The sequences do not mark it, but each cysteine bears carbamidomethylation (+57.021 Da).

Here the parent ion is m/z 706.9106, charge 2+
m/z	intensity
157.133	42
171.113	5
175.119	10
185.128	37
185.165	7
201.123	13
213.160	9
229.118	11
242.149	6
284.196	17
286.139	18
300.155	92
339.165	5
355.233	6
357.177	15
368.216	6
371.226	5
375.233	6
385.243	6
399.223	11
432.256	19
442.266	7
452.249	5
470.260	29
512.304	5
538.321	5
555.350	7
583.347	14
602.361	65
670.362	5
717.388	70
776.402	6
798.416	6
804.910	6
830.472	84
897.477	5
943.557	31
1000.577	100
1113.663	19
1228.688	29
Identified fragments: 175.119 y1 +R | 375.233 y3 +SL | 432.256 y4 +G | 602.361 y6 +GL | 717.388 y7 +D | 830.472 y8 +I | 943.557 y9 +L | 1000.577 y10 +G | 1113.663 y11 +L | 1228.688 y12 +D | 185.128 b2 +AL | 300.155 b3 +D | 470.260 b5 +LG | 583.347 b6 +L | 452.249 b5-H2O | 157.133 a2 | 442.266 a5 | 555.350 a6 | 171.113 internal-LG | 201.123 internal-SL | 229.118 internal-LD | 284.196 internal-LGL | 286.139 internal-DLG | 371.226 internal-LGSL | 399.223 internal-LDLG
Peptide call: ALDLGLIDGLGSLR (firm)
Modified residues: none
Calculated monoisotopic mass: 1411.8035 Da
Precursor mass error: +2.2 ppm
Intensity explained: 89%
Bond coverage: 10 of 13
Protein: Serine protease (RAM_00670, A0A9R0NQ85)
Taxon: Amycolatopsis mediterranei
Residues whose order the peaks leave open: A1-L2, G9-L10, S12-L13

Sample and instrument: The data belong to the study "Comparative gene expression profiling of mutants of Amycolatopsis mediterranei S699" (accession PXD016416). The sample analysed here came from Amycolatopsis mediterranei S699. Conditions of this sample: material: cells. Protease: trypsin. Instrument: Q Exactive.